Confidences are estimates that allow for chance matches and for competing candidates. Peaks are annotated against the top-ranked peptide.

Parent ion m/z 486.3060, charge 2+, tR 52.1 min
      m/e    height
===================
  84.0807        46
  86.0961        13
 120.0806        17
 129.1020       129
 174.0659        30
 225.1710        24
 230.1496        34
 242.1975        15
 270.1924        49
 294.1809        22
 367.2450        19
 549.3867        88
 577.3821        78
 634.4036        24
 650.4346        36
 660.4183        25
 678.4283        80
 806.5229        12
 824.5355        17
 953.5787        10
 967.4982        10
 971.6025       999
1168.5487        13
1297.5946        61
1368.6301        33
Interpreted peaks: 294.1809 [y2 +KF]; 270.1924 [b2 +RL]; 367.2450 [b3 +P]; 577.3821 [b5 +PI]; 678.4283 [b6 +T]; 806.5229 [b7 +K]; 660.4183 [b6-H2O]; 242.1975 [a2]; 549.3867 [a5]; 650.4346 [a6]; 971.6025 [parent]; 84.0807 [Imm-K-NH3]; 86.0961 [Imm-L/I]; 120.0806 [Imm-F]
Hits:
1. RLPPITKF [99%]
PTMs: none; Share of listed intensity explained: 80%; Protein match: WD repeat-containing protein 36 (WDR36, Q8NI36); Residues: 384-391; Organism: Homo sapiens; Stretches of unproven order: R1-L2, P4-I5

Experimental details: The analysed material came from Homo sapiens. Sample details: run type: fraction series; strain: SK-N-MC expressing HLA-A*02:01; material: cells; health: Ewing sarcoma; treatment: untreated; extract: HLA class I peptides (bb7.2 immunoprecipitation); fraction: 2. Enzyme field: none; sample not digested. MS instrument: Orbitrap Fusion.